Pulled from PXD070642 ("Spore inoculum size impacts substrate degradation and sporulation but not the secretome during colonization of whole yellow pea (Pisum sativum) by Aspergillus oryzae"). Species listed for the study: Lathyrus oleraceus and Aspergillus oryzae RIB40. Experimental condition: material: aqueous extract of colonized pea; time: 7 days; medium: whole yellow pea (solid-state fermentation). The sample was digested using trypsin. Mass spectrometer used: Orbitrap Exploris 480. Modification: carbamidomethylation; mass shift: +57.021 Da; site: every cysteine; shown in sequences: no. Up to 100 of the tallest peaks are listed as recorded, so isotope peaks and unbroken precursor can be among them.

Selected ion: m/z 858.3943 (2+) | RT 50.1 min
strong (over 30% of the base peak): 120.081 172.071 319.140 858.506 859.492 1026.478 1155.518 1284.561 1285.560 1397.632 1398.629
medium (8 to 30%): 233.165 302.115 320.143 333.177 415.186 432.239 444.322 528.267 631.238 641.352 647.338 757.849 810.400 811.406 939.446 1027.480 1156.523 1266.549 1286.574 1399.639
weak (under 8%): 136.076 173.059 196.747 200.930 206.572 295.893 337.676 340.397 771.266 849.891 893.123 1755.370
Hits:
1) NGFLEESEYSQVADK (firm, 99%)
Formula: C74H110N18O29 | Theoretical neutral mass: 1714.7686 Da | Bond coverage: 9 of 14 | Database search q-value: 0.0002 | From protein: DNA, SC001 (AO090001000063, Q2UP92) | Protein positions: 300-314 | Taxon: Aspergillus oryzae | Residues whose order the peaks leave open: N1-G2, L4-E5, S10-Q11, A13-K15
Fragment ions:
  333.177 y3
  432.239 y4
  647.338 y6
  810.400 y7
  939.446 y8
  1026.478 y9
  1155.518 y10
  1397.632 y12
  172.071 b2
  319.140 b3
  1284.561 b11
  302.115 b3-NH3
  1266.549 b11-H2O
  849.891 precursor-NH3 2+
  120.081 imm F
  136.076 imm Y
  320.143 b3 M+1
  811.406 y7 M+1
  1027.480 y9 M+1
  1156.523 y10 M+1
  1285.560 b11 M+1
  1286.574 b11 M+2
  1398.629 y12 M+1
  1399.639 y12 M+2